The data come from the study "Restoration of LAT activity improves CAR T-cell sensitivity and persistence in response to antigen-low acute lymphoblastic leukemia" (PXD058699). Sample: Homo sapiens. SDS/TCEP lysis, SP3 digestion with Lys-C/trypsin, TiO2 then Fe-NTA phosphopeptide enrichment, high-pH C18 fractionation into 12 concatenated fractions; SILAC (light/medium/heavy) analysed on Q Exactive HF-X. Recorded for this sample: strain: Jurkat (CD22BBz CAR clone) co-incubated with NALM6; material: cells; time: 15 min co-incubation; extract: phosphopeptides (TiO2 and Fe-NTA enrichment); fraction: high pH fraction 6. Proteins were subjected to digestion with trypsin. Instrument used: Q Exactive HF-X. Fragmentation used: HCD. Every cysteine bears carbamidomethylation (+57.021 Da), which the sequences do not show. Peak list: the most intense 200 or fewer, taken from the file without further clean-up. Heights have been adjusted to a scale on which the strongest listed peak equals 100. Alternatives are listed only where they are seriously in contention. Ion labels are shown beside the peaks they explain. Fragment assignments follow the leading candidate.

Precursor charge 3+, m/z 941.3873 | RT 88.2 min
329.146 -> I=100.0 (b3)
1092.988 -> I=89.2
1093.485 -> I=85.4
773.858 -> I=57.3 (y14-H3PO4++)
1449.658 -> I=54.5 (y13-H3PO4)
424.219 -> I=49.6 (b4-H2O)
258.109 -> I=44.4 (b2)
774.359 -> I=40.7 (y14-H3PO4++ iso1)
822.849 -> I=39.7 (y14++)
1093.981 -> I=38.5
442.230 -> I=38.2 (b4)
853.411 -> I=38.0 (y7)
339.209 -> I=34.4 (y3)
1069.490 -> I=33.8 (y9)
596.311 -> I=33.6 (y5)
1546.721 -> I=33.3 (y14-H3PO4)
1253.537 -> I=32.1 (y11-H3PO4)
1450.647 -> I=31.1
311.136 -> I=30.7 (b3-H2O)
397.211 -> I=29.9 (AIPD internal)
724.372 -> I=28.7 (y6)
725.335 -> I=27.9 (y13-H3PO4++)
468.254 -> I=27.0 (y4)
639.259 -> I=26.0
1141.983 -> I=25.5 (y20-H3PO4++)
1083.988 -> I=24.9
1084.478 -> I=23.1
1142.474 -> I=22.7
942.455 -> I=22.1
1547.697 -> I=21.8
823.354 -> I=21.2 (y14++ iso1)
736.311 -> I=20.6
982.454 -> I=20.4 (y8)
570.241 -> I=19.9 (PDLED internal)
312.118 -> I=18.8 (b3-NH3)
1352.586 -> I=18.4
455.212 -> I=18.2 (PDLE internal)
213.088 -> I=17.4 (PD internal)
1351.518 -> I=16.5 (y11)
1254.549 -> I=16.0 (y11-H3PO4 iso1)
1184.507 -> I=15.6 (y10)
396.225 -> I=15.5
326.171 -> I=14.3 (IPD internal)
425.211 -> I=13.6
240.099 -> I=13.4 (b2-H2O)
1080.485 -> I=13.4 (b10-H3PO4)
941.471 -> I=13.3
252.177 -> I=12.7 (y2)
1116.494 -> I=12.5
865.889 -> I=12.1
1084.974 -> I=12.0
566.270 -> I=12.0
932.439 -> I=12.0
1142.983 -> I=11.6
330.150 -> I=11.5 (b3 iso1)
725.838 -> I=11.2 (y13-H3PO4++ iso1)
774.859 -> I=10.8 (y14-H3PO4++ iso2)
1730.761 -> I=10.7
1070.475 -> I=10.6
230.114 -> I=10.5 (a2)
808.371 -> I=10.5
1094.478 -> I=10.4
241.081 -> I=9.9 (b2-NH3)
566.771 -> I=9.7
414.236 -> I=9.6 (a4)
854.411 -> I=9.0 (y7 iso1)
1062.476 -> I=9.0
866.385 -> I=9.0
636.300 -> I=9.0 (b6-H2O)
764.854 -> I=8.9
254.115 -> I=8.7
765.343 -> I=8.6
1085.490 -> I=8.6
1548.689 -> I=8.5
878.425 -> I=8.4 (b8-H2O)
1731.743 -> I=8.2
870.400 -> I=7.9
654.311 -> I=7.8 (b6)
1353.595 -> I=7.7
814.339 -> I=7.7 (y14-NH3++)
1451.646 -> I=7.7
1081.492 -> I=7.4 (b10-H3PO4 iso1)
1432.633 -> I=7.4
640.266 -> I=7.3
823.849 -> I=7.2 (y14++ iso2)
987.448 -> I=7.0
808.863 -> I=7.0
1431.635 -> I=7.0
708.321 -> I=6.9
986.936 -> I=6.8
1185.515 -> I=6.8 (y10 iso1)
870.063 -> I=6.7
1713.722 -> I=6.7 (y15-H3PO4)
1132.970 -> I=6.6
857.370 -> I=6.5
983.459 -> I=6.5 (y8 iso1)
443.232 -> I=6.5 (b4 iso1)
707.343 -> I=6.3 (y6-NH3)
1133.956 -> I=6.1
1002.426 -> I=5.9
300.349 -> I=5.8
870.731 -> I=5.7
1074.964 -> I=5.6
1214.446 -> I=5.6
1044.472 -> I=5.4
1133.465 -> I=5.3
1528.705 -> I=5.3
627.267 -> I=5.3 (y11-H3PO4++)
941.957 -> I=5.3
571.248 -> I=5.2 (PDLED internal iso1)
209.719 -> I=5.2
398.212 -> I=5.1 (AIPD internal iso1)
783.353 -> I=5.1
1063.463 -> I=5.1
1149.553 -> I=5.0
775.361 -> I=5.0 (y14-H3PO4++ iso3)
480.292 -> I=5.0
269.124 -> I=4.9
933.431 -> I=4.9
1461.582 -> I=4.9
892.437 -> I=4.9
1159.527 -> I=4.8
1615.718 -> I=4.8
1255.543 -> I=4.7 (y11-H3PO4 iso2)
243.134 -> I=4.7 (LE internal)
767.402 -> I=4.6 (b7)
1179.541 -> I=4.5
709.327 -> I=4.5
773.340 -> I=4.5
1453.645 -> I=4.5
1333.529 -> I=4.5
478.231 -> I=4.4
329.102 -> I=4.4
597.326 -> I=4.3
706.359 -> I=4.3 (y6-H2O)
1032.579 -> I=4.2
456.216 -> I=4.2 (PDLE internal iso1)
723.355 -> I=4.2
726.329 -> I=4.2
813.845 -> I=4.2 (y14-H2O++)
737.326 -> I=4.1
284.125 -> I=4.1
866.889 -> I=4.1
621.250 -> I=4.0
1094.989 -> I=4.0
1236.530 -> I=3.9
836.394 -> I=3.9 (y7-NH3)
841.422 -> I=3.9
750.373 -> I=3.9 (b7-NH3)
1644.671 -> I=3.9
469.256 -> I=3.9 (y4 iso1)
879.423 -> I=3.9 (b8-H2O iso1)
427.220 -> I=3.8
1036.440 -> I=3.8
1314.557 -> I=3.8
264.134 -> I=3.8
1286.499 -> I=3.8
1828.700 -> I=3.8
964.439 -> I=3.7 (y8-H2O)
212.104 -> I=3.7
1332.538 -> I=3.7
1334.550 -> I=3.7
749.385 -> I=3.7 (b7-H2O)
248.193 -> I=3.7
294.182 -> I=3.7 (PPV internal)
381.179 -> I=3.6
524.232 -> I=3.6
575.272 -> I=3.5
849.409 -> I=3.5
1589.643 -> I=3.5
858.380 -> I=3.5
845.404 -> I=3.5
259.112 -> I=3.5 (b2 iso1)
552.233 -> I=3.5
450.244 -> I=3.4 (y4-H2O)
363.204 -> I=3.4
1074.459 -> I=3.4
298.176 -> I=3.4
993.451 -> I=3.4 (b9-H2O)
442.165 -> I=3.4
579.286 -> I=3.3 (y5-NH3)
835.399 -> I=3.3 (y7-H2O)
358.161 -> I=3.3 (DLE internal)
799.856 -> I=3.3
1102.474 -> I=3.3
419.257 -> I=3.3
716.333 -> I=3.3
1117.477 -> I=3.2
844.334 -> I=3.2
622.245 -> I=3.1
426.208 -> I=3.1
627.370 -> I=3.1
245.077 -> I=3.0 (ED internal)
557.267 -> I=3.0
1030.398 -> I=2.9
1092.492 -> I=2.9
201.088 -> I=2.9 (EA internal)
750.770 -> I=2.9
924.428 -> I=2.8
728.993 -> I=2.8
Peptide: QEAIPDLEDS(+79.97)PPVS(+79.97)DSEEQQESAR(+6.02)
P(correct): 99%
Elemental formula: C102[13C]6H172N30O54P2
Error: +3.2 ppm
Share of listed intensity explained: 54%
Backbone bonds with an ion: 16 of 23
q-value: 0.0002
Taxon: Homo sapiens
Neutral mass: 2821.140 Da
Order not fixed by the main ion series: Q1-E2, P5-D6, E8-S10, P11-V13, A23-R24